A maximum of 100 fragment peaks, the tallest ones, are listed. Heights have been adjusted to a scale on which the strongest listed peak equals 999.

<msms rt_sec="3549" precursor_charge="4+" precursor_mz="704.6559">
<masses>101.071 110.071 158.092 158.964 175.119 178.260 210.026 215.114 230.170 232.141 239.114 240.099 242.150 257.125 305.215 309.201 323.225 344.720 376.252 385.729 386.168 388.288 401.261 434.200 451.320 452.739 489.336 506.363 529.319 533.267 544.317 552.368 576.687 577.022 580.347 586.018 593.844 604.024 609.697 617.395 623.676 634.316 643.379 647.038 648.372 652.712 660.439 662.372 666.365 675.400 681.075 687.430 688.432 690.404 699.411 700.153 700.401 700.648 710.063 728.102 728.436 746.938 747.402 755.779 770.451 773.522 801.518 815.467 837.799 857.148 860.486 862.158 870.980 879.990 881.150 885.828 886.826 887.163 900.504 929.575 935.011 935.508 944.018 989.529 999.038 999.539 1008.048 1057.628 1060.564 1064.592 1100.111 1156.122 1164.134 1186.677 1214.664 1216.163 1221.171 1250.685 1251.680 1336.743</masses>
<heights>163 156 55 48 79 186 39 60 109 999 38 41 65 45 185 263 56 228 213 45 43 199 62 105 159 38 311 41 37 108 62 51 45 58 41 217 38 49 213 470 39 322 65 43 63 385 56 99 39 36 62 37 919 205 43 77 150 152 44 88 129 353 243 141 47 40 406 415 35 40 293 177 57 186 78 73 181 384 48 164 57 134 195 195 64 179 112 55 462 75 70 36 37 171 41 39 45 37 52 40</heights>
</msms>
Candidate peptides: {"(tmtpro)-ALQALQQEHK(tmtpro)AEIITVSDGR": 0.99}
Molecular formula: C110[13C]14H209N31[15N]4O38
Mass error: +3.4 ppm
Explained intensity: 74%
Taxon: Mus musculus
Measured neutral mass: 2814.594 Da
Fragment assignments: y1+ 175.119, y2+ 232.141, y4+ 434.200, y5+ 533.267, y6+ 634.316, y7+ 747.402, y8+ 860.486, y9+ 989.529, y10+ 1060.564, y11++ 746.938, y12++ 815.467, y13++ 879.990, y14++ 944.018, y15++ 1008.048, y16++ 1064.592, y16+++ 710.063, y17++ 1100.111, y18++ 1164.134, b1+ 376.252, b2+ 489.336, b3+ 617.395, b4+ 688.432, b5+ 801.518, b6+ 929.575, b7+ 1057.628, b8+ 1186.677, b9++ 662.372, b10+++ 586.018, b11+++ 609.697, b12+++ 652.712, b13+++ 690.404, b14+++ 728.102, b18+++ 862.158, y1-NH3+ 158.092, y2-NH3+ 215.114, y13-H2O++ 870.980, y14-H2O++ 935.011, y14-NH3++ 935.508, y15-H2O++ 999.038, y15-NH3++ 999.539, a4+ 660.439, a5+ 773.522, precursor-H2O++++ 700.153, precursor-NH3++++ 700.401, LQ internal 242.150, QQ internal 257.125, QQE internal 386.168, EHK(tmtpro) internal 699.411, EHK(tmtpro)A internal 770.451, immonium Q 101.071, immonium H 110.071, cleaved tag 305.215, precursor-NH3++++ isotope 700.648, b14+++ isotope 728.436

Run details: Sample from Mus musculus. Sample conditions: material: heart. Proteolytic enzyme: trypsin. Measured on Orbitrap Fusion Lumos (HCD).